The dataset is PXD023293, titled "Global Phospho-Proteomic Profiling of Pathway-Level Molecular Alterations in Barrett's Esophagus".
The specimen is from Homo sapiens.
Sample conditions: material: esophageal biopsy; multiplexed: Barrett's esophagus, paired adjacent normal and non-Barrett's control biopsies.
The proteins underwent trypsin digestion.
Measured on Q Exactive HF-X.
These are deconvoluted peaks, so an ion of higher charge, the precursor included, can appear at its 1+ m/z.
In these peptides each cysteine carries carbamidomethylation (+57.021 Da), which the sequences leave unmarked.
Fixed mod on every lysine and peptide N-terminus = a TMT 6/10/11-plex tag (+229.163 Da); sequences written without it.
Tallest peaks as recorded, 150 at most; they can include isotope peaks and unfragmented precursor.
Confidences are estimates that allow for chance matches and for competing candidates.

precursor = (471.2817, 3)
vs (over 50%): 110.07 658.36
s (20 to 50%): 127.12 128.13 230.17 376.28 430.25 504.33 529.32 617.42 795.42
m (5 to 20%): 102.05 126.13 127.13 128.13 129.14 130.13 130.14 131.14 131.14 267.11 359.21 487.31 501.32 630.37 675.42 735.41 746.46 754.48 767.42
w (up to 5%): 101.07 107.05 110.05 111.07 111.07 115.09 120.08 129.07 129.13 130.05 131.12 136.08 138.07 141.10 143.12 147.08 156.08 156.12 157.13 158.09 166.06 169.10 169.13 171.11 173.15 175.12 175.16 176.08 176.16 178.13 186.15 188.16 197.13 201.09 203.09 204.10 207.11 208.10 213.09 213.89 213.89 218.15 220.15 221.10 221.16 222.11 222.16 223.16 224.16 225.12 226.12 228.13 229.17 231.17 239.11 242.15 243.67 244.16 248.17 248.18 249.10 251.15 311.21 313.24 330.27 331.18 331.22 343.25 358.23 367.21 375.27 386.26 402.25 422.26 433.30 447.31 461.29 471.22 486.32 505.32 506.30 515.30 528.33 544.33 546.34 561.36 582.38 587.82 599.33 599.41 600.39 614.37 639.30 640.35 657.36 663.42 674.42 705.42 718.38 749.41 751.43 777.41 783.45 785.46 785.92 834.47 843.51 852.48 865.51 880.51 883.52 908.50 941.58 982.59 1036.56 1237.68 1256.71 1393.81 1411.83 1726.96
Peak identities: 110.07: H immonium, 658.36: b4, 504.33: y2, 795.42: b5, 128.13: reporter ion, 376.28: y1, 529.32: b3, 617.42: y3, 430.25: b2, 230.17: whole tag, 127.12: reporter ion, 487.31: y2-NH3, 128.13: reporter ion, 630.37: a4, 127.13: reporter ion, 126.13: reporter ion, 131.14: reporter ion, 130.14: reporter ion, 359.21: b1, 767.42: a5, 130.13: reporter ion, 129.14: reporter ion, 501.32: a3, 754.48: y4, 267.11: EH internal, 131.14: reporter ion, 102.05: E immonium, 223.16: HL-CO internal, 249.10: EH-H2O internal, 1411.83: prec, 251.15: HL internal, 402.25: a2, 486.32: y2-H2O, 111.07: H immonium isotope, 777.41: b5-H2O, 908.50: b6, 244.16: y2-NH3++, 880.51: a6, 331.22: a1, 239.11: EH-CO internal, 883.52: y5, 231.17: whole tag isotope, 101.07: Q immonium, 1036.56: b7, 865.51: y5-H2O, 600.39: y3-NH3, 129.13: reporter ion, 242.15: LQ internal, 171.11: AV internal, 640.35: b4-H2O, 143.12: AV-CO internal, 599.41: y3-H2O, 982.59: y6, 224.16: HL-CO internal isotope
Ranking:
  EAVEHLQK, near certain, 99%
Modified residues: only the fixed ones | Error: -0.3 ppm | Intensity explained: 84% | Backbone bonds with an ion: 7 of 7 | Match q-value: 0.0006 | Source protein: Apolipoprotein A-IV (APOA4, P06727) | Residues the ladder does not order: none